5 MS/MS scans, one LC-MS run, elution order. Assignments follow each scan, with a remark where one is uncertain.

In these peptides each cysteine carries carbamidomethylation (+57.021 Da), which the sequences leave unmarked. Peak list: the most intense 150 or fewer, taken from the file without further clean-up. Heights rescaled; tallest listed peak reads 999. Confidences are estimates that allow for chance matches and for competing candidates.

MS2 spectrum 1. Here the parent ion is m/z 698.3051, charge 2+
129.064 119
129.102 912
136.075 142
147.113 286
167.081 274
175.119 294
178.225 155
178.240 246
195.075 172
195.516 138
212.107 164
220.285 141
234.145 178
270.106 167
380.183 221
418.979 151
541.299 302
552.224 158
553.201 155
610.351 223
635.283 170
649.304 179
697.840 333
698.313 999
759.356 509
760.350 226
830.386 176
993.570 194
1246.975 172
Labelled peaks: none
What it could be: no peptide assigned

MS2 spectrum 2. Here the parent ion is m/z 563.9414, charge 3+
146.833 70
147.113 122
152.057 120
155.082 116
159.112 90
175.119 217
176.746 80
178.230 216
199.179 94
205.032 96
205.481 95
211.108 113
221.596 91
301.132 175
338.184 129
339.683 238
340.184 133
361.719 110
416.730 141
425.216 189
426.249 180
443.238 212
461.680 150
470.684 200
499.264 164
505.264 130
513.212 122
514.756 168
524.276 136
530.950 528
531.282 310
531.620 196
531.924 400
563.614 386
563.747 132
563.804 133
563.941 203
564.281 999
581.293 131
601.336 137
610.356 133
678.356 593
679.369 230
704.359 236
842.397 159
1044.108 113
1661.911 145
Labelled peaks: none
What it could be: no peptide assigned

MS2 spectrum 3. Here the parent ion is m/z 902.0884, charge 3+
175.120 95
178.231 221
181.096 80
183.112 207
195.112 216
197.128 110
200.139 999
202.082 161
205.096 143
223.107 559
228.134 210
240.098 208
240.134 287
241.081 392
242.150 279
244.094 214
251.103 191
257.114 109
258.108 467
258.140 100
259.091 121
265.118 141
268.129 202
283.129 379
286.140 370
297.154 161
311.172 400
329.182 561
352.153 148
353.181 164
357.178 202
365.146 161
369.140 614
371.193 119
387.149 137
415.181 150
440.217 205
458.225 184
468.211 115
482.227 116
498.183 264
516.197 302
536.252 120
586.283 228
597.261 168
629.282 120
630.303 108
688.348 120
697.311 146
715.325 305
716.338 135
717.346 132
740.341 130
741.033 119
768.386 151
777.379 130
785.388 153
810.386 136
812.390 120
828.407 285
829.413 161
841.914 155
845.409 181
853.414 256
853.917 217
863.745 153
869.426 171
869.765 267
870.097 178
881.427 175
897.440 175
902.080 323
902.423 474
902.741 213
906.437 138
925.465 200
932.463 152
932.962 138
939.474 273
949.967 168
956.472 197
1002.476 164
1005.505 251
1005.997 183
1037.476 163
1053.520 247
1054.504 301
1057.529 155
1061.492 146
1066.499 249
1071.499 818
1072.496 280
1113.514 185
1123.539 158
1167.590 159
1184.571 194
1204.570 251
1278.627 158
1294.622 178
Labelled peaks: none
What it could be: unknown

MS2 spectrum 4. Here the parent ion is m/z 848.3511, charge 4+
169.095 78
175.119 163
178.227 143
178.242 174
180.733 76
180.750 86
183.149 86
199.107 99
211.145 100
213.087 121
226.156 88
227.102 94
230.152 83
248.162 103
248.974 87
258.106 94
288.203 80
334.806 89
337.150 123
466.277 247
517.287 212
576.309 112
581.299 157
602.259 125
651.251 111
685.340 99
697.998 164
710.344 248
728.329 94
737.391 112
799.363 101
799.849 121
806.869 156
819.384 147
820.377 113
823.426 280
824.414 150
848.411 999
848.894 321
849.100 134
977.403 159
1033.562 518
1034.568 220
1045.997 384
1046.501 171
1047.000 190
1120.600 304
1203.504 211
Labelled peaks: none
What it could be: unknown

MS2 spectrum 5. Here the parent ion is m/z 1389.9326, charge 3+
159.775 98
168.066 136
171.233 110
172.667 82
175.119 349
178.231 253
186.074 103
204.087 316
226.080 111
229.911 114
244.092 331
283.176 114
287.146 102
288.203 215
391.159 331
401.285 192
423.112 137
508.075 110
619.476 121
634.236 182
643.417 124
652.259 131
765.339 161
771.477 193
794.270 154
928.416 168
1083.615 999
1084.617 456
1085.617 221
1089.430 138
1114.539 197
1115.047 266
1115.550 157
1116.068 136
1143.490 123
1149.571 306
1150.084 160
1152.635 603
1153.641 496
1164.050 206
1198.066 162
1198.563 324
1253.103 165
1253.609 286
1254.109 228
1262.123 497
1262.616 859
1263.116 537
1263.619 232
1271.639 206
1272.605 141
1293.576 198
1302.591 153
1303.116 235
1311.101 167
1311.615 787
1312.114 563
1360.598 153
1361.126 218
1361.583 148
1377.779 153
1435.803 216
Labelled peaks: y1 = 175.119 | b3-H2O = 244.092 | internal GPK = 283.176 | y2 = 288.203 | b4-H2O = 391.159 | y3 = 401.285 | b6-H2O = 634.236 | y5 = 643.417 | b6 = 652.259 | b7 = 765.339 | y6 = 771.477 | b8 = 928.416 | y9 = 1083.615 | y9 isotope = 1084.617 | y9 2nd isotope = 1085.617 | y10-H3PO4 = 1152.635 | y10-H3PO4 isotope = 1153.641 | y21-H3PO4 2+ = 1198.066 | y21-H3PO4 2+ isotope = 1198.563 | y22-H2O 2+ = 1302.591 | y23-H3PO4 2+ = 1311.101 | y12-H3PO4 = 1377.779
What it could be:
- SSSFQDLYCMMVPES(+79.97)PTSDYTEGPKS(+79.97)PSQQEILLR | tentative, 50%
- SSSFQDLYCMMVPESPTS(+79.97)DYTEGPKS(+79.97)PSQQEILLR | speculative, 15%
- SSSFQDLYCMMVPESPTSDYT(+79.97)EGPKS(+79.97)PSQQEILLR | speculative, 10%
- SSSFQDLYCMMVPESPTSDY(+79.97)TEGPKS(+79.97)PSQQEILLR | speculative, 5%
- something unlisted | speculative, 20%

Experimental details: In terms of species, the sample is from Mus musculus. Sample conditions: strain: C57; material: sensorimotor cortex homogenate; treatment: alpha-synuclein preformed fibrils; time: 3 months post-injection; extract: phosphopeptide enrichment (PolyMAC). The protease here was trypsin. The spectra come from Orbitrap Fusion Lumos, and fragmentation was by HCD.